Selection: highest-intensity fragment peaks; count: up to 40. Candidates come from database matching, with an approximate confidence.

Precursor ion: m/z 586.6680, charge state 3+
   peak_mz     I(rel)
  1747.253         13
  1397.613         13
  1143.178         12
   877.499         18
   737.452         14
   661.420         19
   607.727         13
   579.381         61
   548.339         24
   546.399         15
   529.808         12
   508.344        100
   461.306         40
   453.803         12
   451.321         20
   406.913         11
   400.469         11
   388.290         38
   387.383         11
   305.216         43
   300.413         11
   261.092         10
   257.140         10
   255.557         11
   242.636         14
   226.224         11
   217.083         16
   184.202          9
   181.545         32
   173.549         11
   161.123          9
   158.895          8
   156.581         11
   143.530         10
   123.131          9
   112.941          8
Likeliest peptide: LK[+304.2071]DSEGSGTAGK[+304.2071], probability 99%
PTMs: a TMTpro tag on K2 and a TMTpro tag on K12 | Chemical formula: C62[13C]14H130N16[15N]4O26 | Precursor mass error: +0.3 ppm | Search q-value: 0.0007 | Taxon: Mus musculus
Peak identities: 305.216 (tag ion) | 451.321 (y_1) | 508.344 (y_2) | 546.399 (b_2) | 579.381 (y_3) | 661.420 (b_3) | 737.452 (y_5) | 877.499 (b_5)

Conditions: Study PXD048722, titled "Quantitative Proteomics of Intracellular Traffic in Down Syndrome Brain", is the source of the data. Origin (species): Mus musculus. Cortex synaptic (Triton-insoluble) fraction; urea/thiourea extraction, barocycler trypsin digestion, TMTpro 16plex labelling, high-pH reversed-phase fractionation with concatenation; nanoLC C18 on Orbitrap Eclipse with FAIMS (CV -45/-60/-75), HCD MS2. Experimental condition: strain: Ts65Dn x B6C3F1 offspring; material: cerebral cortex synaptic fraction; extract: Triton-insoluble synaptic fraction. Proteolysis was carried out with trypsin.